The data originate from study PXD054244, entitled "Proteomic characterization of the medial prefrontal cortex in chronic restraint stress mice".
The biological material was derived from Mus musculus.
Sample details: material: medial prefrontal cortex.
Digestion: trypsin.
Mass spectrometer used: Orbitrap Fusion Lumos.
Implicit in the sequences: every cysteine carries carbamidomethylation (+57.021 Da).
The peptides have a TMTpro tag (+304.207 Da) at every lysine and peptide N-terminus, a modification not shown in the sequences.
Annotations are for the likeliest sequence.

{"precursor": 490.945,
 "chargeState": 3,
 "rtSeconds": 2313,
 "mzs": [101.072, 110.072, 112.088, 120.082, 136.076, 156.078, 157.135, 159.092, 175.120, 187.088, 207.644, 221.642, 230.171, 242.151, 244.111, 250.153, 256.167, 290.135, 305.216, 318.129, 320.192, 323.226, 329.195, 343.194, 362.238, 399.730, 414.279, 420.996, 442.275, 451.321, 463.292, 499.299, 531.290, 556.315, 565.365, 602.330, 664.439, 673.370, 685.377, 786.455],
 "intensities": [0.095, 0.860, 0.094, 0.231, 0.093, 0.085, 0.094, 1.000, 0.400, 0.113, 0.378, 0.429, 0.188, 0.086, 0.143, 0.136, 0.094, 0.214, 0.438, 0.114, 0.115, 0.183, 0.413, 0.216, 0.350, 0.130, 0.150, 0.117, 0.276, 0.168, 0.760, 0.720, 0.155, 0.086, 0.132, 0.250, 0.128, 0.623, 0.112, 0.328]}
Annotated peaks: 175.120 y1 | 531.290 y4 | 602.330 y5 | 673.370 y6 | 786.455 y7 | 442.275 b1 | 221.642 b1^2 | 499.299 b2 | 250.153 b2^2 | 685.377 b3 | 343.194 b3^2 | 399.730 b4^2 | 414.279 a1 | 242.151 int(LQ) | 244.111 int(GW) | 256.167 int(LAA) | 101.072 Imm-Q | 110.072 Imm-H | 112.088 Imm-R-NH3 | 159.092 Imm-W | 305.216 whole tag
Peptide matches:
- HGWLAALQDR	near certain, 99%
PTMs: only the fixed ones | Elemental formula: C60[13C]7H104N18[15N]2O17 | Cleavages seen: 7 of 9 | Species: Mus musculus | Measured neutral mass: 1469.813 Da | Order not shown by the fragments: L7-D9